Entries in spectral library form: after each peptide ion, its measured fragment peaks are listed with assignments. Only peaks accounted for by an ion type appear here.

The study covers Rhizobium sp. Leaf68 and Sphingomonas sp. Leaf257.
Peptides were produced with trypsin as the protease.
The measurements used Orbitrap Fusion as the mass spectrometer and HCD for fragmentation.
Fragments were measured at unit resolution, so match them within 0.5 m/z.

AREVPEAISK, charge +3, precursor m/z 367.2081
{129.1, 378} [y1-18]
{147.1, 234} [y1]
{179.1, 39} [b3^2]
{211.1, 307} [b2-17]
{216.2, 179} [y2-18]
{228.2, 362} [b2]
{234.2, 712} [y2]
{313.9, 105} [y6-18^2]
{322.8, 158} [y6^2]
{329.2, 428} [a3]
{339.2, 60} [b3-18]
{340.2, 87} [b3-17]
{347.2, 163} [y3]
{357.2, 985} [b3]
{358.2, 133} [b3 isotope]
{418.3, 231} [y4]
{419.2, 43} [y4 isotope]
{456.3, 1000} [b4]
{457.3, 212} [b4 isotope]
{529.3, 156} [y5-18]
{547.3, 129} [y5]
{548.3, 34} [y5 isotope]
{644.3, 74} [y6]
{682.4, 127} [b6]
{683.3, 44} [b6 isotope]
Probability: 0.99